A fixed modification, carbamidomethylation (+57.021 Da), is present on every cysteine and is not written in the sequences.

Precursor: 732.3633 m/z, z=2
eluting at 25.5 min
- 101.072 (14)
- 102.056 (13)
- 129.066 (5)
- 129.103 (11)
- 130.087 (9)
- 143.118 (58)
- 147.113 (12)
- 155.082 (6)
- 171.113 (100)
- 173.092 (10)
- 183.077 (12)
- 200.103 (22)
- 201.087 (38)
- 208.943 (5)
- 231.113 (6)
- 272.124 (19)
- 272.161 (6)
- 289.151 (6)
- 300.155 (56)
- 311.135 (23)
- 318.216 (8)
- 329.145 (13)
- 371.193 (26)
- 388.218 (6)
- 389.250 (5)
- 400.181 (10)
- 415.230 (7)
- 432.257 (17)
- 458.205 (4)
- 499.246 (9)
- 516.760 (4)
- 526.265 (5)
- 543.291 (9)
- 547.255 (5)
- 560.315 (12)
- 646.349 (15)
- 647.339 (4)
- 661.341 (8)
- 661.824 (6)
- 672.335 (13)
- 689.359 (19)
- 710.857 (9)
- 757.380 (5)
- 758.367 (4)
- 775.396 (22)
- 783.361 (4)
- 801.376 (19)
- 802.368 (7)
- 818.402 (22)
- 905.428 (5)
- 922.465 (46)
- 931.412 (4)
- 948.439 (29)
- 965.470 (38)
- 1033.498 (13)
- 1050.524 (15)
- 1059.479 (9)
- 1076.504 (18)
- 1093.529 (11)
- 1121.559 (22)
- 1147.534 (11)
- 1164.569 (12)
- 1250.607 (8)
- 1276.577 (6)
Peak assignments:
  147.113 y1 +K
  318.216 y2 +K[+43.0058]
  432.257 y3 +N
  560.315 y4 +Q
  689.359 y5 +E
  818.402 y6 +E
  965.470 y7 +F
  1093.529 y8 +Q
  1164.569 y9 +A
  171.113 b2 +VA
  300.155 b3 +E
  371.193 b4 +A
  499.246 b5 +Q
  129.103 y1-18
  130.087 y1-17
  415.230 y3-17
  543.291 y4-17
  672.335 y5-17
  801.376 y6-17
  948.439 y7-17
  1076.504 y8-17
  1147.534 y9-17
  1276.577 y10-17
  143.118 a2
  272.161 a3
  173.092 internal AE-28
  183.077 internal AE-18
  200.103 internal AQ
  201.087 internal AE
  272.124 internal AEA
  311.135 internal EAQ-18
  329.145 internal EAQ
  400.181 internal AEAQ
  101.072 imm(Q)
  102.056 imm(E)
Match: VAEAQFEEQNK[+43.0058]K [90%]
Modified residues: carbamylation on K11; Share of listed intensity explained: 73%; Measured neutral mass: 1462.712 Da; Order taken from the database: V1-A2

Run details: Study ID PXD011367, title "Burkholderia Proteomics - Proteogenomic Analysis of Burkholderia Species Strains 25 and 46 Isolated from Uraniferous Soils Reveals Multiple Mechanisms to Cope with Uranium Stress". Species: Burkholderia sp. H5.7(2011). Cell pellets lysed in SDS buffer with freeze-thaw and bead beating; SDS-PAGE lanes cut into four sections, in-gel trypsin digestion; nanoLC C18 60 min gradient, Q Exactive HF data-dependent MS/MS; three technical replicates. Digested with trypsin.